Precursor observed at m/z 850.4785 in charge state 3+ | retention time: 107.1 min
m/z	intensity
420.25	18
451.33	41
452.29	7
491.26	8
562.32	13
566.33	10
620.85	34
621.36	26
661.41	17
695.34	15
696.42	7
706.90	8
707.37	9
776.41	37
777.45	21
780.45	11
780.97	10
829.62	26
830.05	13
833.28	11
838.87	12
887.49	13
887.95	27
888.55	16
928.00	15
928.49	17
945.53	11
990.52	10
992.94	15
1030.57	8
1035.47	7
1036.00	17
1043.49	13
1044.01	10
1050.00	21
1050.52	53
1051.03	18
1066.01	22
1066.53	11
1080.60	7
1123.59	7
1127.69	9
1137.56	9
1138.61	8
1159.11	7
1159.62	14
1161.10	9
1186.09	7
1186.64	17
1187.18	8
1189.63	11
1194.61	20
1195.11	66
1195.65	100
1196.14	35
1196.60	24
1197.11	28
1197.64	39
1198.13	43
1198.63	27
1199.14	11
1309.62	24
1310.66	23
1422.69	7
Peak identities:
m/z 1050.52: b14++
m/z 451.33: y1
m/z 776.41: b5
m/z 620.85: y5++
m/z 887.95: y10++
m/z 1309.62: b10
m/z 1310.66: b10 iso1
m/z 1066.01: y14++
m/z 777.45: b5 iso1
m/z 1194.61: b9
m/z 420.25: b1
m/z 661.41: b4
m/z 928.49: b12++
m/z 695.34: y3
m/z 562.32: b3
m/z 780.45: y8++
m/z 990.52: b7
m/z 566.33: y2
m/z 1127.69: y4
m/z 707.37: y7++
m/z 1137.56: b8
m/z 1030.57: y13++
m/z 491.26: b2
m/z 452.29: y1 iso1
m/z 696.42: y3 iso1
m/z 1422.69: b11
Best candidate: (+304.21)-DAAVDTLFGDLK(+304.21)EDK(+304.21)
Match confidence: very strong, 99%
Molecular formula: C95[13C]21H188N20[15N]6O36
Explained intensity: 39%
Cleavages seen: 13 of 14
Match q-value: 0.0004
Protein match: Nuclear prelamin A recognition factor (NARF, Q9UHQ1)
Organism: Homo sapiens
Measured neutral mass: 2548.414 Da

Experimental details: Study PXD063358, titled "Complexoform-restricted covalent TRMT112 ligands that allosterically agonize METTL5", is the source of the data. The sample was prepared from Homo sapiens. Digested with trypsin. MS2 fragmentation method: CID. Fragment m/z values are accurate only to about 0.5.